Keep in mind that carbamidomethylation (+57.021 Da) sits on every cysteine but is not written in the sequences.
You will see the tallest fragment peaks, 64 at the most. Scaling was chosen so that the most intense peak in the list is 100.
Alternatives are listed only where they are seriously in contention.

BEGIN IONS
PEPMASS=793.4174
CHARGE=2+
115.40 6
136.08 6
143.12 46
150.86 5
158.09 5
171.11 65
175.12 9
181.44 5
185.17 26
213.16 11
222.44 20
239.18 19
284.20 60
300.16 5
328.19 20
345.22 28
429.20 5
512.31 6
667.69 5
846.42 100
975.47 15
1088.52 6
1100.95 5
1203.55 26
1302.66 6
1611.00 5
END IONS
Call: AVLVDLEPGTMDAVR (99%)
PTMs: none
Elemental formula: C68H116N18O23S
Theoretical neutral mass: 1584.8181 Da
Precursor mass error: +1.3 ppm
Share of listed intensity explained: 81%
Bonds covered: 8 of 14
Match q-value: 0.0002
Observed mass: 1584.820 Da
Residues whose order the peaks leave open: A1-V2, P8-D12, A13-V14
Explained peaks: y8+ = 846.42; b2+ = 171.11; b3+ = 284.20; a2+ = 143.12; y3+ = 345.22; y11+ = 1203.55; internal VL-CO = 185.17; internal LVD = 328.19; y9+ = 975.47; internal VL = 213.16; y1+ = 175.12; y10+ = 1088.52; y1-NH3+ = 158.09

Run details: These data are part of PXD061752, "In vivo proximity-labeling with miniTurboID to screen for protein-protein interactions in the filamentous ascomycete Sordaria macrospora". The biological source of the sample is Sordaria macrospora. Conditions of this sample: material: mycelium, biotin affinity-enriched proteins; medium: Biomalt maize medium. The proteins had been digested by trypsin. The measurements were made on Q Exactive HF. Where isotope peaks gave a fragment's charge, it was converted to its singly charged m/z.